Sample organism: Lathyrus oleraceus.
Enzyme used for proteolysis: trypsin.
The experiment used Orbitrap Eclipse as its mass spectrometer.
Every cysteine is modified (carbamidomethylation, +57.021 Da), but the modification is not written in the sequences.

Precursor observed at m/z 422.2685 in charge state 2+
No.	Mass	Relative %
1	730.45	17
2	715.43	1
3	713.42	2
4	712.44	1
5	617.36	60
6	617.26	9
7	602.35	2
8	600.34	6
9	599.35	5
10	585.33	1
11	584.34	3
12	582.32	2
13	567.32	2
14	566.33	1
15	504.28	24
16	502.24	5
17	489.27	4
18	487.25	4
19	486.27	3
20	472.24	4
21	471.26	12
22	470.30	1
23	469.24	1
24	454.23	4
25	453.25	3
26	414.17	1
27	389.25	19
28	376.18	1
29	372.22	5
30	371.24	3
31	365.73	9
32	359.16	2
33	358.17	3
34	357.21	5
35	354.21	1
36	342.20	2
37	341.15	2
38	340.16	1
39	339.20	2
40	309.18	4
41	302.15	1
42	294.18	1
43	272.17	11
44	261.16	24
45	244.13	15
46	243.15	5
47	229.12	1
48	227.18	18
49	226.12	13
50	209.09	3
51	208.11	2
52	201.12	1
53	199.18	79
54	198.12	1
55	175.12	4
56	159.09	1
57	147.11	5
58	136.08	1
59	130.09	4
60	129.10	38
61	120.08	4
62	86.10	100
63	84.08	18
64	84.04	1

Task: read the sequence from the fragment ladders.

The neutral mass calculated from the precursor m/z 422.2685 and charge 2+ is 842.522 Da.

y ions in order from the C-terminus, measured from water plus a proton (19.018):
y1 147.11: +128.09 = K
y2 261.16: +114.05 = N
y3 389.25: +128.09 = K
y4 504.28: +115.03 = D
y5 617.36: +113.08 = L/I
y6 730.45: +113.09 = L/I
MH+ minus the last y ion: 113.08 = L/I

With a calculated mass of 842.523 Da, LLLDKNK is the matched peptide. The masses do not tell L from I, so that choice is not read from the ladders.

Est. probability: 99%
Identified fragments:
y(1) +K: 147.11
y(2) +N: 261.16
y(3) +K: 389.25
y(4) +D: 504.28
y(5) +L: 617.36
y(5)++: 309.18
y(6) +L: 730.45
y(6)++: 365.73
b(2) +LL: 227.18
y(1)-H2O: 129.10
y(1)-NH3: 130.09
y(2)-H2O: 243.15
y(2)-NH3: 244.13
y(3)-H2O: 371.24
y(3)-NH3: 372.22
y(4)-H2O: 486.27
y(4)-NH3: 487.25
y(5)-H2O: 599.35
y(5)-NH3: 600.34
y(6)-H2O: 712.44
y(6)-NH3: 713.42
y(6)-NH3++: 357.21
a(2): 199.18
int(LD-CO): 201.12
int(LD): 229.12
int(LLD): 342.20
int(DKN): 358.17
int(LLDK): 470.30
int(LDKN): 471.26
immonium K-NH3: 84.08
immonium L/I: 86.10